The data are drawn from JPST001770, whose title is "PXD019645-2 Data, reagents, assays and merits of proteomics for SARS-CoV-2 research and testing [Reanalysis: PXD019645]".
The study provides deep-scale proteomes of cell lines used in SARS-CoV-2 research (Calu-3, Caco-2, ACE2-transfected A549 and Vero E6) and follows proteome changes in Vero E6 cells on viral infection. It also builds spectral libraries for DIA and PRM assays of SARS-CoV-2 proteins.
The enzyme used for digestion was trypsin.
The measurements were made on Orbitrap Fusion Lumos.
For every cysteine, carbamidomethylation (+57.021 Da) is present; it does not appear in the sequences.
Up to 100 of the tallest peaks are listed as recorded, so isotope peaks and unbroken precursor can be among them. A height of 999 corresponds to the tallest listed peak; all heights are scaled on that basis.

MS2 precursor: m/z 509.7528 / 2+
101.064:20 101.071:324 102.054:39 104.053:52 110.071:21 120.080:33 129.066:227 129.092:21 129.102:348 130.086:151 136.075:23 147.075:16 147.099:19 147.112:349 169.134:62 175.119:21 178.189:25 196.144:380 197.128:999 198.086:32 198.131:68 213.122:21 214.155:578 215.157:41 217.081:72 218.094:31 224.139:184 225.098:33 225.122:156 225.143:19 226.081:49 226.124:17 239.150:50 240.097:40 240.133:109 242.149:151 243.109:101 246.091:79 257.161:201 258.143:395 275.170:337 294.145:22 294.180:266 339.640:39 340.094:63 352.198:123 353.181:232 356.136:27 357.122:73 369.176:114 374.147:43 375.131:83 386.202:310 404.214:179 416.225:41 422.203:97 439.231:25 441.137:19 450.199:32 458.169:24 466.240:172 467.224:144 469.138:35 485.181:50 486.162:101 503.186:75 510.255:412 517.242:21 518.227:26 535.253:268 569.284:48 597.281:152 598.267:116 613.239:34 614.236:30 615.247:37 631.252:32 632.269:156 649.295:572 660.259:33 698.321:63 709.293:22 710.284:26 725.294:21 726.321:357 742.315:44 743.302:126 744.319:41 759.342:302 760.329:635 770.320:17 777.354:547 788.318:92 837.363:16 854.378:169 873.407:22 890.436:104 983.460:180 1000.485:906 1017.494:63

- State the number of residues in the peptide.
  The peptide is 8 residues long.

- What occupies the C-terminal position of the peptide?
  That is lysine (K).

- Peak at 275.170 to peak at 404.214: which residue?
  The observed gap, 129.044, agrees with the residue mass of glutamate (E), 129.043.

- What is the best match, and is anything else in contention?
  #1 QIQNMEQK, 0.99

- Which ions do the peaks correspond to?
  760.329 y6-NH3 | 214.155 a2 | 649.295 y5 | 777.354 y6 | 258.143 y2-NH3 | 726.321 b6-H2O | 147.112 y1 | 129.102 y1-H2O | 275.170 y2 | 101.071 a1 | 386.202 y3-H2O | 759.342 y6-H2O | 535.253 y4 | 353.181 b3-NH3 | 257.161 y2-H2O | 224.139 b2-H2O | 404.214 y3 | 466.240 b4-H2O | 854.378 b7-H2O | 632.269 y5-NH3 | 225.122 b2-NH3 | 597.281 b5-H2O | 242.149 b2 | 130.086 y1-NH3 | 467.224 b4-NH3 | 352.198 b3-H2O | 598.267 b5-NH3 | 890.436 y7 | 243.109 internal QN | 375.131 internal NME | 246.091 internal NM | 357.122 internal NME-H2O | 104.053 imm. M | 374.147 internal QNM | 215.157 a2 13C | 102.054 imm. E | 218.094 internal NM-CO | 518.227 y4-NH3 | 873.407 y7-NH3 | 517.242 y4-H2O | 225.143 b2-H2O 13C | 226.124 b2-NH3 13C

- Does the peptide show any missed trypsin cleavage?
  No missed sites.

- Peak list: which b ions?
  b2.